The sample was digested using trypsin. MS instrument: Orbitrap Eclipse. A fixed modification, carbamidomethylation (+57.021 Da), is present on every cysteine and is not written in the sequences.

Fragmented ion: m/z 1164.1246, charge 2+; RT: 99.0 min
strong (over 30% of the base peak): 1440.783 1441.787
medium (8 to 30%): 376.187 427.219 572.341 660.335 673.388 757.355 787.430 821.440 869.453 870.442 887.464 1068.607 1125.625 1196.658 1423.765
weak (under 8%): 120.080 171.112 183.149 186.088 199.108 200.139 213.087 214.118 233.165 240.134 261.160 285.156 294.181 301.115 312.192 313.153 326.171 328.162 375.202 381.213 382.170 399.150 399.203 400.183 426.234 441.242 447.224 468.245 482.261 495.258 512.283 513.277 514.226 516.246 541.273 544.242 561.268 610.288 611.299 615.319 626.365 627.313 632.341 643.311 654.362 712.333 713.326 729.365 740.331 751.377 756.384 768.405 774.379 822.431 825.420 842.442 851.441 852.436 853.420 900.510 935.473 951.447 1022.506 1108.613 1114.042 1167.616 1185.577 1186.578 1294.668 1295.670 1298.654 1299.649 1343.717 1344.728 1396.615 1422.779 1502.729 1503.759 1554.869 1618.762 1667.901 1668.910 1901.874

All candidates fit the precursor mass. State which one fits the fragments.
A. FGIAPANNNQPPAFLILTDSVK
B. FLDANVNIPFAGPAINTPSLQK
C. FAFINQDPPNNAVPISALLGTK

The peptide is FLDANVNIPFAGPAINTPSLQK (B).

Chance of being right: 0.99
Fragment annotation: 572.341 = y(5) | 673.388 = y(6) | 787.430 = y(7) | 900.510 = y(8) | 1068.607 = y(10) | 1125.625 = y(11) | 1196.658 = y(12) | 1440.783 = y(14) | 1667.901 = y(16) | 261.160 = b(2) | 376.187 = b(3) | 447.224 = b(4) | 561.268 = b(5) | 660.335 = b(6) | 774.379 = b(7) | 887.464 = b(8) | 1422.779 = y(14)-18 | 1423.765 = y(14)-17 | 544.242 = b(5)-17 | 643.311 = b(6)-17 | 757.355 = b(7)-17 | 869.453 = b(8)-18 | 870.442 = b(8)-17 | 233.165 = a(2) | 632.341 = a(6) | 171.112 = internal TP-28 | 186.088 = internal AN | 199.108 = internal TP | 214.118 = internal NV | 285.156 = internal ANV | 301.115 = internal DAN | 313.153 = internal NTP | 328.162 = internal NVN | 400.183 = internal DANV | 426.234 = internal INTP | 441.242 = internal NVNI | 541.273 = internal PFAGPA | 120.080 = Imm-F | 1441.787 = y(14)+i | 1668.910 = y(16)+i